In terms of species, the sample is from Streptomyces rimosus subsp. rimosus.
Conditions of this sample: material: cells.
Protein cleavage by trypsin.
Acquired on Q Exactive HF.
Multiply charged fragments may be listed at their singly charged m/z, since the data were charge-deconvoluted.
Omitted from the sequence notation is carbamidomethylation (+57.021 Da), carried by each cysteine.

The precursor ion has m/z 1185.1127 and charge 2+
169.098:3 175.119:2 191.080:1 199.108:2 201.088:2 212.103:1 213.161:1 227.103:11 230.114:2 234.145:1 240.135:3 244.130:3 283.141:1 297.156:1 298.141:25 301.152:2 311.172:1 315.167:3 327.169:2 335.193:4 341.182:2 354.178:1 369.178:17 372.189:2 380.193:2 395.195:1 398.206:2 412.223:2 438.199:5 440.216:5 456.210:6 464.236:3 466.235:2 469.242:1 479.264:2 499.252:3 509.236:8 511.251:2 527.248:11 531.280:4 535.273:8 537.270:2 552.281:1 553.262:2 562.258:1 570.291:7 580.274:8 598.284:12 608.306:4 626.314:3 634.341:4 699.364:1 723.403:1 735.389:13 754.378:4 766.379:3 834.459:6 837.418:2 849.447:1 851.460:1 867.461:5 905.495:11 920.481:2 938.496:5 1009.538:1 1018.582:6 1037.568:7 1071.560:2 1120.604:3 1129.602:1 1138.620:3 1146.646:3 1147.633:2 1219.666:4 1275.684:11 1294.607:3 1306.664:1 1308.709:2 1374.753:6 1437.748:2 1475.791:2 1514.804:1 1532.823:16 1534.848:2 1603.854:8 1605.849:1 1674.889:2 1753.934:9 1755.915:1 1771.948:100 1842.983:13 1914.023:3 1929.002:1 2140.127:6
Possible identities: {"SAAPEAAPAAGTVEQLAVTVAETSK": "99%"}
Mods: none
Mass error: -0.6 ppm
Bond coverage: 21 of 24
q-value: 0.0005
From protein: Acryloyl-CoA reductase electron transfer subunit beta (acrA, A0ABY3ZAH2)
Residues: 155-179
Organism: Streptomyces rimosus
Precursor neutral mass: 2368.211 Da
Specificity: one end was not made by the enzyme
Residues whose order the peaks leave open: S1-A3, S24-K25
Ion assignments: 234.145 [y2], 335.193 [y3], 464.236 [y4], 535.273 [y5], 634.341 [y6], 735.389 [y7], 834.459 [y8], 905.495 [y9], 1018.582 [y10], 1146.646 [y11], 1275.684 [y12], 1374.753 [y13], 1475.791 [y14], 1532.823 [y15], 1603.854 [y16], 1674.889 [y17], 1771.948 [y18], 1842.983 [y19], 1914.023 [y20], 2140.127 [y22], 230.114 [b3], 327.169 [b4], 456.210 [b5], 527.248 [b6], 598.284 [b7], 766.379 [b9], 837.418 [b10], 1129.602 [y11-NH3], 1514.804 [y15-H2O], 1753.934 [y18-H2O], 212.103 [b3-H2O], 438.199 [b5-H2O], 509.236 [b6-H2O], 580.274 [b7-H2O], 499.252 [a6], 570.291 [a7], 169.098 [internal AP], 199.108 [internal PE-CO], 201.088 [internal EA], 227.103 [internal PE], 240.135 [internal AAP], 297.156 [internal PAAG], 298.141 [internal APE], 301.152 [internal AAGT], 311.172 [internal AAPA], 369.178 [internal AAPE], 398.206 [internal PAAGT], 537.270 [internal PEAAPA]